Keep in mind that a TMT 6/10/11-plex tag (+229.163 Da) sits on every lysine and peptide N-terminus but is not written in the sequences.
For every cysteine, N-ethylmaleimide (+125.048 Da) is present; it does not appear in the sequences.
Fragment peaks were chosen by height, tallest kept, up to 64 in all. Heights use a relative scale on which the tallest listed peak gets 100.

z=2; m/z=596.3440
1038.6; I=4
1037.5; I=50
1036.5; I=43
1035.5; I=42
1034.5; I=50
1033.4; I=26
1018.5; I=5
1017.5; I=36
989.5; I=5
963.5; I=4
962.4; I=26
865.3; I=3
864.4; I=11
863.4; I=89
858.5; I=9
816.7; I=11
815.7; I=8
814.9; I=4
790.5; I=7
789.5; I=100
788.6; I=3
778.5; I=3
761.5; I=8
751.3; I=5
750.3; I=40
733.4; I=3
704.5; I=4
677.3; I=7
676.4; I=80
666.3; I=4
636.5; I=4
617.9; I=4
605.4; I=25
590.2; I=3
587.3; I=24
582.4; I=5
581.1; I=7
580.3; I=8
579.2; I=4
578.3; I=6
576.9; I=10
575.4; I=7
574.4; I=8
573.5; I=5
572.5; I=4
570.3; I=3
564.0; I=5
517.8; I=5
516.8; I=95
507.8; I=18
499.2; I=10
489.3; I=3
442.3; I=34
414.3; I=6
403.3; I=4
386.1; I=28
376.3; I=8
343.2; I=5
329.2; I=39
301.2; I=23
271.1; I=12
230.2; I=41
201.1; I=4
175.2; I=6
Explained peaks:
b5	789.5
y6	863.4
b4	676.4
y5	750.3
b1	329.2
b6	1017.5
b2	442.3
y2-NH3	386.1
b3	605.4
a1	301.2
y6 isotope	864.4
y3-NH3	499.2
b5 isotope	790.5
b4 isotope	677.3
a2	414.3
y1	175.2
b6 isotope	1018.5
y5 isotope	751.3
y2	403.3
y4-NH3	570.3
y5-NH3	733.4
Best candidate: VLYALCR [0.99]
Error: +4.2 ppm | Intensity explained: 48% | Bonds covered: 6 of 6 | Source protein: Peroxisomal membrane protein 4 (Pxmp4, Q9JJW0) | Protein positions: 134-140 | Measured neutral mass: 1190.673 Da

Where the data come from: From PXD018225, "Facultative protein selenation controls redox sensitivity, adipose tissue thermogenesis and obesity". The sample analysed here came from Mus musculus. Peptides were generated by digestion with trypsin. Mass spectrometer: LTQ Orbitrap Velos. Fragmentation method: CID. The fragment scans are low resolution (about ±0.5 m/z).